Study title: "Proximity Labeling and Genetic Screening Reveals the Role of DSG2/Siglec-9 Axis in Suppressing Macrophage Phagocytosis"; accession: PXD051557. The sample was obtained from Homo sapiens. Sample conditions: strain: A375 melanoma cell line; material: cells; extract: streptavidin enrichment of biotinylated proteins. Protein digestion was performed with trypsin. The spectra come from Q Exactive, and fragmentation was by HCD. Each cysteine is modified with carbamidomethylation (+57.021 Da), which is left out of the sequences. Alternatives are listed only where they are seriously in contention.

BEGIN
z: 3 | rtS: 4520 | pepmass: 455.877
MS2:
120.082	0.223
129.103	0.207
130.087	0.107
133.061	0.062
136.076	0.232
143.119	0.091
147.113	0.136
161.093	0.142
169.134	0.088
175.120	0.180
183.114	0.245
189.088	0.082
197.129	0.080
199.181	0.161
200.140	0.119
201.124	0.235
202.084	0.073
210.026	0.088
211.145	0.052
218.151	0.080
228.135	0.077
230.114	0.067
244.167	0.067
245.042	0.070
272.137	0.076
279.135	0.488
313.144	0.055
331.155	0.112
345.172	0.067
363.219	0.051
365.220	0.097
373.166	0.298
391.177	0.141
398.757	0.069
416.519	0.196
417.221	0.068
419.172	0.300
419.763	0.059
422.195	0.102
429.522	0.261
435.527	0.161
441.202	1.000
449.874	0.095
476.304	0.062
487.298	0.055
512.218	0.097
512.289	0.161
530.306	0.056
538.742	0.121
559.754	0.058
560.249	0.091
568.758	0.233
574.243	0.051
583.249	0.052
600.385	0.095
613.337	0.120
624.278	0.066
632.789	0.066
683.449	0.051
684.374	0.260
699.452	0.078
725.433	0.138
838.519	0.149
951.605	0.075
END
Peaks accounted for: 568.76: y(8)^2 | 136.08: Imm-Y | 175.12: y(1) | 422.20: y(9)^3 | 512.22: y(7)^2 | 449.87: parent-18^3 | 560.25: y(8)-17^2 | 272.14: y(2)-17 | 417.22: y(3) | 230.11: b(2) | 624.28: y(9)-17^2 | 632.79: y(9)^2 | 559.75: y(8)-18^2 | 530.31: y(4)
Best hit: TQLYEYLQNR plus a calcium ion in place of two protons (+37.947 Da), site not determined (prob. 0.90)
Protein match: Nucleolar protein 58 (NOP58, Q9Y2X3)
Location: 269-278
Precursor neutral mass: 1364.609 Da